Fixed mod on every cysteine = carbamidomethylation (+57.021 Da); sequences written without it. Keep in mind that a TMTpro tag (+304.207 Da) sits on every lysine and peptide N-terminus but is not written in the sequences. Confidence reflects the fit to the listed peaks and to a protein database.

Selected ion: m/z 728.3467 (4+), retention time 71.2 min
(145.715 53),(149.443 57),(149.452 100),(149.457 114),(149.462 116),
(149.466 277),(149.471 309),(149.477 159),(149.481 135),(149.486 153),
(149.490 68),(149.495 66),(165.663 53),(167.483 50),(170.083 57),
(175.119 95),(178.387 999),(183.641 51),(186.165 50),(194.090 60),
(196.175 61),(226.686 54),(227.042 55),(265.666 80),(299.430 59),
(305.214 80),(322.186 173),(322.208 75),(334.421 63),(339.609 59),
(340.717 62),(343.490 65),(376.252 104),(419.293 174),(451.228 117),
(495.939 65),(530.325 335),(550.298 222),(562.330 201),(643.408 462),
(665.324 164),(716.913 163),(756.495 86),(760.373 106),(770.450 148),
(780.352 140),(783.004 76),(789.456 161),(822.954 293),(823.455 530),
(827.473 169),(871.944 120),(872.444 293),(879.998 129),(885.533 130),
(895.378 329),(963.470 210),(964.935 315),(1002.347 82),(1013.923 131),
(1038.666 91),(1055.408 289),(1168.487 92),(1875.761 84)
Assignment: PQILEPRPQS(ph)PDLCDDDVEFR [99%]
Formula: C116[13C]7H194N31[15N]2O44PS
Calculated monoisotopic mass: 2909.3591 Da
Share of listed intensity explained: 39%
Cleavages seen: 13 of 20
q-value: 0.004
Protein: Septin-4 (Septin4, P28661)
Protein positions: 59-79
Observed mass: 2909.358 Da
Residues whose order the peaks leave open: P1-Q2, P6-D12
Peak labels: 175.119 = y1; 322.186 = y2; 451.228 = y3; 550.298 = y4; 665.324 = y5; 780.352 = y6; 895.378 = y7; 1055.408 = y8; 1168.487 = y9; 530.325 = b2; 643.408 = b3; 756.495 = b4; 885.533 = b5; 871.944 = b12^2; 716.913 = b10-H3PO4^2; 822.954 = b12-H3PO4^2; 305.214 = intact tag; 823.455 = b12-H3PO4^2 13C

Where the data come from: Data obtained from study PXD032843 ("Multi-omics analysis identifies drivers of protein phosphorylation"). Sample organism: Mus musculus. Sample conditions: strain: Collaborative Cross strains (mixed in multiplex); material: kidney; treatment: fasted 6 hours; extract: Fe-NTA phosphopeptide enrichment; multiplexed samples: male and female mice of 58 Collaborative Cross strains plus pooled reference. Protease: trypsin. For these spectra the fragmentation method was HCD.